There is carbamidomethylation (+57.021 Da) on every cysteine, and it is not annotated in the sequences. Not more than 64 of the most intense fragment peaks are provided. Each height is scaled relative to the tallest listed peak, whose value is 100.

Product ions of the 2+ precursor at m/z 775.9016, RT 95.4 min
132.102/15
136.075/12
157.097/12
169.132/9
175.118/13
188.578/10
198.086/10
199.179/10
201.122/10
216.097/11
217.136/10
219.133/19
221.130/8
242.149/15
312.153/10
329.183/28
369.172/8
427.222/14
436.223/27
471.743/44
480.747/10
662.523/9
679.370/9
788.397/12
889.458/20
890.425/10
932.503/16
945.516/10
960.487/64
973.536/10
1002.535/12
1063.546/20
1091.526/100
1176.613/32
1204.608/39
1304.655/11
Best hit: QARPTYATAMLQSL
Assignment confidence: 0.99
Other possibilities: none found
Share of listed intensity explained: 69%
Bond coverage: 7 of 13
Neutral mass: 1549.789 Da
Order not fixed by the main ion series: Q1-A7
Peak assignments: y1 132.102, y2 219.133, b7 788.397, b8 889.458, b9 960.487, b9++ 480.747, b10 1091.526, b11 1204.608, y2-H2O 201.122, y3-H2O 329.183, b4-NH3 436.223, b9-H2O++ 471.743, a11 1176.613, int(QS-H2O) 198.086, int(QS) 216.097, int(LQ) 242.149, imm(Y) 136.075

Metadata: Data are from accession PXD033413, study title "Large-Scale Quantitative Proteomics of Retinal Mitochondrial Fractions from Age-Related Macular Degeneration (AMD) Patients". This one is from Homo sapiens. Sample conditions: material: retinal pigment epithelium, organelle-enriched fraction; clinical group: early AMD (Minnesota Grading System stage 2). The peptides come from proteins digested with trypsin. Run on Orbitrap Fusion Lumos.